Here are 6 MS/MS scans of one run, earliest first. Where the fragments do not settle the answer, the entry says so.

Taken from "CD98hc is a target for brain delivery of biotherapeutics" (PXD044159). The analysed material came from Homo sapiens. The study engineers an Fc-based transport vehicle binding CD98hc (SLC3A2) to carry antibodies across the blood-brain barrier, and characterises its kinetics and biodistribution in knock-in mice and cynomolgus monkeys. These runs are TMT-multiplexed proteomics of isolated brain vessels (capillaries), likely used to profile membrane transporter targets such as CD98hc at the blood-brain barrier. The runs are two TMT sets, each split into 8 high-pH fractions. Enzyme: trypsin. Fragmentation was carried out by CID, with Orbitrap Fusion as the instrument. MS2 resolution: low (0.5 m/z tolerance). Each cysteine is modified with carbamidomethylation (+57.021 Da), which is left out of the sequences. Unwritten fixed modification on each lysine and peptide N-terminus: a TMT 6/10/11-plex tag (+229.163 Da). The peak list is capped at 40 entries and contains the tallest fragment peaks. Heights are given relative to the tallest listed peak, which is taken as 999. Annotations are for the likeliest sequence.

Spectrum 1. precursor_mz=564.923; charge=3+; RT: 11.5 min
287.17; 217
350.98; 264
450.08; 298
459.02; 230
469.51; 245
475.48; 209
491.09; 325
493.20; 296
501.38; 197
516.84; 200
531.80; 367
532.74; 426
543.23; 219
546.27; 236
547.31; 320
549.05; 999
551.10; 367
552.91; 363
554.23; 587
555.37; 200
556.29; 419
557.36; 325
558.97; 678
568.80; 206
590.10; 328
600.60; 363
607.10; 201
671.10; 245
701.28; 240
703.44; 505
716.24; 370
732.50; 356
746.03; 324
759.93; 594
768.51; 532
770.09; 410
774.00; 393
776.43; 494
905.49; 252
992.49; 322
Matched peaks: none
ID: unassigned

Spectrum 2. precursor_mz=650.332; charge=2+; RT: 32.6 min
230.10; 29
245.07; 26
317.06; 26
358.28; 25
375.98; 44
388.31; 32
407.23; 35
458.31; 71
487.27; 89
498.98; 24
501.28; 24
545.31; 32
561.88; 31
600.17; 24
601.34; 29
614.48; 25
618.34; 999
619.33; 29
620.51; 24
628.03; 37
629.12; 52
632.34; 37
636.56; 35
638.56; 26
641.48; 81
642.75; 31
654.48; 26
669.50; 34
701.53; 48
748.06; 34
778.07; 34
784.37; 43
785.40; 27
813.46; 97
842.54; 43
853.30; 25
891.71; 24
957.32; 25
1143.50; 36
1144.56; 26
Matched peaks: none
ID: no reliable match

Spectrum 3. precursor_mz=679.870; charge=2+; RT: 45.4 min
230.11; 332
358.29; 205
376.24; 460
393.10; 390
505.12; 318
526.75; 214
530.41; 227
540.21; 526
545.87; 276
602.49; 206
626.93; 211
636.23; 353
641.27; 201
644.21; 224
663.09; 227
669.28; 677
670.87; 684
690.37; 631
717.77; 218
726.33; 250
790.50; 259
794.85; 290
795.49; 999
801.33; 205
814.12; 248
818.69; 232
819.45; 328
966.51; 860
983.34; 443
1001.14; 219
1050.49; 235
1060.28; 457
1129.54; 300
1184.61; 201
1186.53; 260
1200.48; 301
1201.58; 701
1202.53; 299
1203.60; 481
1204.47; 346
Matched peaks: 376.24 (y1 +K), 690.37 (y4 +NLS), 819.45 (y5 +E), 966.51 (y6 +M(ox)), 393.10 (b1 +Y), 540.21 (b2 +M(ox)), 669.28 (b3 +E), 983.34 (b6 +NLS), 358.29 (y1-H2O), 801.33 (y5-H2O), 641.27 (a3), 670.87 (prec-H2O^2)
ID: YM(ox)ENLSK
Certainty: 35%
Next best: another sequence or form 65%

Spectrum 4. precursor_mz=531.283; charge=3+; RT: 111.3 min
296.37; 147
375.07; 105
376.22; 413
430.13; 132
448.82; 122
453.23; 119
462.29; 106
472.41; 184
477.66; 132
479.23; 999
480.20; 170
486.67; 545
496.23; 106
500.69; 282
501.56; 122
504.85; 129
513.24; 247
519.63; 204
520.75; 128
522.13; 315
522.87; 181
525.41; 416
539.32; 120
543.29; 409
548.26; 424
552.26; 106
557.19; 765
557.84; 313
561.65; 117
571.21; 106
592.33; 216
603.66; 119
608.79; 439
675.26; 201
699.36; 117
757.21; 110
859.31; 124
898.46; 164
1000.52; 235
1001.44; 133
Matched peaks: none
ID: no peptide assigned

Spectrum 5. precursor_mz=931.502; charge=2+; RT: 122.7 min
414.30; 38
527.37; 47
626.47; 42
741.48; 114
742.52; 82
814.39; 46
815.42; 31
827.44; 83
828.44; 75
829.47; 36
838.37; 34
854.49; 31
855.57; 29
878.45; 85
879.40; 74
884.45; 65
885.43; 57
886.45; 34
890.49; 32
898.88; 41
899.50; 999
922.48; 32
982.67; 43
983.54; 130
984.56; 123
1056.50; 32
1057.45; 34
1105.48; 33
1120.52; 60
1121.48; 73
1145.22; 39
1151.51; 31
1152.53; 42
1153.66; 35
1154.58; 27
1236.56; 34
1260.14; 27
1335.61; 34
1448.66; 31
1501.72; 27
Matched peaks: none
ID: not identified

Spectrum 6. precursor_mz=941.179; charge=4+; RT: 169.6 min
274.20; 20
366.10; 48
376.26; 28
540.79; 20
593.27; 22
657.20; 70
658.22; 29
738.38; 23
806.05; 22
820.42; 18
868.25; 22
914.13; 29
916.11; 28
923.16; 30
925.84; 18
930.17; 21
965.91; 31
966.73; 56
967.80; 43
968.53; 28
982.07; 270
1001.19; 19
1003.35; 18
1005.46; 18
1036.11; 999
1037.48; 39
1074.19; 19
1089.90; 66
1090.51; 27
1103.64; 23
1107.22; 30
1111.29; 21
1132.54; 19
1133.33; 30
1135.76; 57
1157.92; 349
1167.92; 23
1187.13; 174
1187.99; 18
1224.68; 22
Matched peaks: none
ID: none found